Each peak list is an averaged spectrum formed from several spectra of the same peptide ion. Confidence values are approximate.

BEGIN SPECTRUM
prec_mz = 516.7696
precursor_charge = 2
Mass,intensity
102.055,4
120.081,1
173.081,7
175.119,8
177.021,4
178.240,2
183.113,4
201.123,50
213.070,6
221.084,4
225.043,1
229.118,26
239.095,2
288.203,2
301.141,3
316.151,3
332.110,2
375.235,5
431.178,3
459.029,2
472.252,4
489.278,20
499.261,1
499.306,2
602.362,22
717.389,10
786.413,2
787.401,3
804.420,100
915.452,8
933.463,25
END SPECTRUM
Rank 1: VESDINSIR - 0.50; else VESDINSLR - 0.50
Fragment ions under the best match:
imm(E): 102.055
y(1): 175.119
a(2): 201.123
b(2): 229.118
y(2): 288.203
b(3): 316.151
int(ESD): 332.110
y(3): 375.235
b(4): 431.178
y(4)-NH3: 472.252
y(4): 489.278
y(5): 602.362
y(6): 717.389
y(7)-H2O: 786.413
y(7)-NH3: 787.401
y(7): 804.420
y(8)-H2O: 915.452
y(8): 933.463

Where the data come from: The sample is from Homo sapiens. Fragmentation by HCD.